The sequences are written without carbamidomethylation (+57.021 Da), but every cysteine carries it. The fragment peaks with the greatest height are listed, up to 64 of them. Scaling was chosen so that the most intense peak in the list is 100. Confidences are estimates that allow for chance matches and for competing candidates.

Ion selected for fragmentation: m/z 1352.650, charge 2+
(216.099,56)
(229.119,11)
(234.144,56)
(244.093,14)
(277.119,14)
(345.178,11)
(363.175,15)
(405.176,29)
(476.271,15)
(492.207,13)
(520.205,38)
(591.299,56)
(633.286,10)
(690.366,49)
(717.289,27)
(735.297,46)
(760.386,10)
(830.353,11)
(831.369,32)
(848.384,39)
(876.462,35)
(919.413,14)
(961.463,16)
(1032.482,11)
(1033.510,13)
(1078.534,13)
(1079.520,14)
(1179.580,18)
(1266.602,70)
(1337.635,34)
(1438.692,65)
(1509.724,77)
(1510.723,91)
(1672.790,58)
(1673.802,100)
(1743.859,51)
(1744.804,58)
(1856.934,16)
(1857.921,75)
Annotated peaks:
* 234.144 = y(2)
* 476.271 = y(4)
* 591.299 = y(5)
* 690.366 = y(6)
* 876.462 = y(8)
* 1078.534 = y(10)
* 1179.580 = y(11)
* 1337.635 = y(13)
* 1509.724 = y(15)
* 1672.790 = y(16)
* 1743.859 = y(17)
* 1856.934 = y(18)
* 216.099 = b(2)
* 492.207 = b(4)
* 735.297 = b(6)
* 848.384 = b(7)
* 961.463 = b(8)
* 1032.482 = b(9)
* 1266.602 = b(11)
* 1438.692 = b(13)
* 345.178 = y(3)-H2O
* 717.289 = b(6)-H2O
* 830.353 = b(7)-H2O
* 229.119 = int. DI
* 244.093 = int. QD
* 277.119 = int. FE
* 405.176 = int. QFE
* 520.205 = int. FEQD
* 1510.723 = y(15) 13C
* 1673.802 = y(16) 13C
Matches:
* SQFEQDILAYATASTSDSVVDLESK, confident, 99%
Modifications: none; Calculated monoisotopic mass: 2703.2763 Da; Explained intensity: 83%; Cleavages seen: 17 of 24; Observed mass: 2703.285 Da; Stretches of unproven order: S1-Q2, F3-E4, Q5-D6, S16-D17, S18-V19, L22-E23, S24-K25

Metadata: Sample species: Microbacterium sp. Recorded for this sample: strain: HG3. Enzyme: trypsin. MS/MS acquired on Q Exactive HF.